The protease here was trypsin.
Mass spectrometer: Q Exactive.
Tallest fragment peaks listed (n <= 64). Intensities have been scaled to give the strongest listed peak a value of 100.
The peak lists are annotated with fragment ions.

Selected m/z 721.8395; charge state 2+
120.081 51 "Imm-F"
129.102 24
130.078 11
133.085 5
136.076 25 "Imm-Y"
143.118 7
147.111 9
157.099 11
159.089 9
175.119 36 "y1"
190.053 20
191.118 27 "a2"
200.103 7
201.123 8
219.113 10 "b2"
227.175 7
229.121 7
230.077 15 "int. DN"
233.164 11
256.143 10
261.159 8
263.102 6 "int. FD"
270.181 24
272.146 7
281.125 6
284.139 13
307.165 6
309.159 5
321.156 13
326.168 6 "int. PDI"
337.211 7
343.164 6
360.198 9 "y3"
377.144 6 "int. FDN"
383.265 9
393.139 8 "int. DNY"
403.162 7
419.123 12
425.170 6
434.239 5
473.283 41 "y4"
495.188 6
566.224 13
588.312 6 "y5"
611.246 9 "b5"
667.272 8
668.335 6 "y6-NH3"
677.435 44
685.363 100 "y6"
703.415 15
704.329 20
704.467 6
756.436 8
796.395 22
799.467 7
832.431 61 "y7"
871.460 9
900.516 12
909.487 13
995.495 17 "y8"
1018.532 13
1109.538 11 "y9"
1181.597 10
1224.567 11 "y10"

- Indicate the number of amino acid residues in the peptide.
  It has 12 residues.

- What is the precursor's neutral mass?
  1441.664 Da [(m/z − 1.00728) × 2].

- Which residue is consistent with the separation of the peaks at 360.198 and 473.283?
  A residue mass of 113.084, that of leucine or isoleucine (L/I), matches the observed gap of 113.085.

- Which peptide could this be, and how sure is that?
  AFDNYFPDIANR (0.99)

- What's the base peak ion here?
  The identity of the m/z 685.363 peak is y6: the last 6 residues (PDIANR), charge 1+.

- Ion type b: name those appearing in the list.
  b2 and b5.

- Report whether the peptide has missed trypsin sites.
  The peptide contains none.

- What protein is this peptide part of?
  30S ribosomal protein S9, chloroplastic (LOC112280903, A0A2K1KME2, Physcomitrium patens), residues 162 to 173.